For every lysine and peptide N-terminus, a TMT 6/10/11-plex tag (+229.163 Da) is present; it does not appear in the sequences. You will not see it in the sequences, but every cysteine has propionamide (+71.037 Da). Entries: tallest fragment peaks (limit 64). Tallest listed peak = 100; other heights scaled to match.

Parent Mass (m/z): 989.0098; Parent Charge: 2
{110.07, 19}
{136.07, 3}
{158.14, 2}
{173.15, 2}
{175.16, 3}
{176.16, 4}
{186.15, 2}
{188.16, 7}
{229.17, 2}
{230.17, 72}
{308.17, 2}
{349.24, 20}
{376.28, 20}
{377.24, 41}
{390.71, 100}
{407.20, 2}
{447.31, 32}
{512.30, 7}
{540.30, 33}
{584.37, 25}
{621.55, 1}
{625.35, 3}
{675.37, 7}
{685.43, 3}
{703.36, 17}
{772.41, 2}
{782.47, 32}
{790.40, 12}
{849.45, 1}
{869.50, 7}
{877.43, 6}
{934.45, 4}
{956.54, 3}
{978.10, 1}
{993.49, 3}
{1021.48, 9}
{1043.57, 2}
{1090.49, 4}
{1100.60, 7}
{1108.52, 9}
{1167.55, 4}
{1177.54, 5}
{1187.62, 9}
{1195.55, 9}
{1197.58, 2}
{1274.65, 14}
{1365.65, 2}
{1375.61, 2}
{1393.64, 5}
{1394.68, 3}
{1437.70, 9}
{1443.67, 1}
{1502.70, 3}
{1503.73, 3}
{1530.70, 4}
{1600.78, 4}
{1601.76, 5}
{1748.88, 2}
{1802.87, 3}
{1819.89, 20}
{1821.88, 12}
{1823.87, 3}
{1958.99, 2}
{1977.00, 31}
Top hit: FYYSSGSSSPTHAK
How sure: 0.99
Theoretical neutral mass: 1976.0045 Da
Precursor mass error: +0.3 ppm
Share of listed intensity explained: 72%
Taxon: Mus musculus
Precursor neutral mass: 1976.005 Da
Order taken from the database: none
Peak labels:
{110.07, 19} imm. H
{136.07, 3} imm. Y
{158.14, 2} ?
{173.15, 2} ?
{175.16, 3} ?
{176.16, 4} ?
{186.15, 2} ?
{188.16, 7} ?
{229.17, 2} ?
{230.17, 72} whole tag
{308.17, 2} ?
{349.24, 20} a1
{376.28, 20} y1
{377.24, 41} b1
{390.71, 100} ?
{407.20, 2} ?
{447.31, 32} y2
{512.30, 7} a2
{540.30, 33} b2
{584.37, 25} y3
{621.55, 1} ?
{625.35, 3} ?
{675.37, 7} a3
{685.43, 3} y4
{703.36, 17} b3
{772.41, 2} ?
{782.47, 32} y5
{790.40, 12} b4
{849.45, 1} ?
{869.50, 7} y6
{877.43, 6} b5
{934.45, 4} b6
{956.54, 3} y7
{978.10, 1} ?
{993.49, 3} ?
{1021.48, 9} b7
{1043.57, 2} y8
{1090.49, 4} b8-18
{1100.60, 7} y9
{1108.52, 9} b8
{1167.55, 4} a9
{1177.54, 5} b9-18
{1187.62, 9} y10
{1195.55, 9} b9
{1197.58, 2} ?
{1274.65, 14} y11
{1365.65, 2} a11
{1375.61, 2} ?
{1393.64, 5} b11
{1394.68, 3} ?
{1437.70, 9} y12
{1443.67, 1} ?
{1502.70, 3} ?
{1503.73, 3} ?
{1530.70, 4} b12
{1600.78, 4} y13
{1601.76, 5} b13
{1748.88, 2} ?
{1802.87, 3} ?
{1819.89, 20} ?
{1821.88, 12} ?
{1823.87, 3} ?
{1958.99, 2} ?
{1977.00, 31} p

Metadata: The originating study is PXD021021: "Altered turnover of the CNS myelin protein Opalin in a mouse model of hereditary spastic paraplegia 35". Sample: Mus musculus. The sample: material: brain myelin; mixed conditions: wild type and FA2H knockout at 6, 13 and 17 months. Protease for the digest: trypsin. Instrument | LTQ Orbitrap Velos. The software merged each recognised isotope cluster into one peak at charge 1.